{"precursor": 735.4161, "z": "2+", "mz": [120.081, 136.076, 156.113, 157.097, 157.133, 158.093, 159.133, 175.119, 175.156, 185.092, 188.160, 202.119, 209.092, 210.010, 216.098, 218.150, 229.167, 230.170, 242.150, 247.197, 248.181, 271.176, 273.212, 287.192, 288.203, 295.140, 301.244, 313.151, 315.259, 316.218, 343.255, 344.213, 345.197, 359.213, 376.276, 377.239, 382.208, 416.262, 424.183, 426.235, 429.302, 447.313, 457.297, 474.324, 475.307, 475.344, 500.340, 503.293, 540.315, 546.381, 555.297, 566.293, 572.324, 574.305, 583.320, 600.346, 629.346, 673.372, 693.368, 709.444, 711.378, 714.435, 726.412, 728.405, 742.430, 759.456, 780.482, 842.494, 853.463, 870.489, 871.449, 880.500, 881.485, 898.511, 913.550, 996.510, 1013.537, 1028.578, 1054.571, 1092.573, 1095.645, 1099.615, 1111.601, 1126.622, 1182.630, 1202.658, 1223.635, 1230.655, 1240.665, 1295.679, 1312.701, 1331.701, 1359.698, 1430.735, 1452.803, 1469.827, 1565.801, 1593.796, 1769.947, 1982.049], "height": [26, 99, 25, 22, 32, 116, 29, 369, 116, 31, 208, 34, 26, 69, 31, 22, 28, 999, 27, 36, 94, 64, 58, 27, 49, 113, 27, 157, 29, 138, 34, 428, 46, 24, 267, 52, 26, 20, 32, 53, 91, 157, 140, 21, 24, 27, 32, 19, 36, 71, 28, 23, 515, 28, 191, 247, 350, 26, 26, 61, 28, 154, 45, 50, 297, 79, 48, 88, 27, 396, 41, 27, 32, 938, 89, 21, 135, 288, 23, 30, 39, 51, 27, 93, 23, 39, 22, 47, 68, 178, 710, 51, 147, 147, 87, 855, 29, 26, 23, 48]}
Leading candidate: [TMT6plex]-NLDGLQPSQLR
Posterior probability: 0.99
Modified residues: a TMT 6/10/11-plex tag on the N-terminus | Molecular formula: C60[13C]4H109N18[15N]O20 | Calculated monoisotopic mass: 1468.8201 Da | Residues whose order the peaks leave open: none
Assigned peaks: 175.119 is y1 | 288.203 is y2 | 416.262 is y3 | 503.293 is y4 | 600.346 is y5 | 728.405 is y6 | 898.511 is y8 | 1013.537 is y9 | 1126.622 is y10 | 344.213 is b1 | 457.297 is b2 | 572.324 is b3 | 629.346 is b4 | 742.430 is b5 | 870.489 is b6 | 1054.571 is b8 | 1182.630 is b9 | 158.093 is y1-NH3 | 271.176 is y2-NH3 | 583.320 is y5-NH3 | 711.378 is y6-NH3 | 880.500 is y8-H2O | 881.485 is y8-NH3 | 996.510 is y9-NH3 | 555.297 is b3-NH3 | 853.463 is b6-NH3 | 316.218 is a1 | 429.302 is a2 | 714.435 is a5 | 842.494 is a6 | 726.412 is p-H2O++ | 1469.827 is p | 157.097 is int. PS-CO | 185.092 is int. PS | 216.098 is int. SQ | 242.150 is int. LQ | 295.140 is int. QPS-H2O | 313.151 is int. QPS | 426.235 is int. LQPS | 230.170 is cleaved tag

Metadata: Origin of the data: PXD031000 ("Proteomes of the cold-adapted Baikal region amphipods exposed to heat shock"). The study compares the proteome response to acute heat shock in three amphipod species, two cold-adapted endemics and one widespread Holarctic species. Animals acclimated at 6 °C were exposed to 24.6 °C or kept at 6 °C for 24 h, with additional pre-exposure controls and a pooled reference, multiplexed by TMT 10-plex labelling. Experimental condition: organism: Eulimnogammarus verrucosus; material: whole body; mixed conditions: heat shock (24.6 °C, 24 h), control 6 °C before and after exposition, pooled reference. The proteins underwent trypsin digestion. The measurements were made on Q Exactive. The peak lists were processed by MaxQuant, which moves fragments of known charge to their 1+ m/z.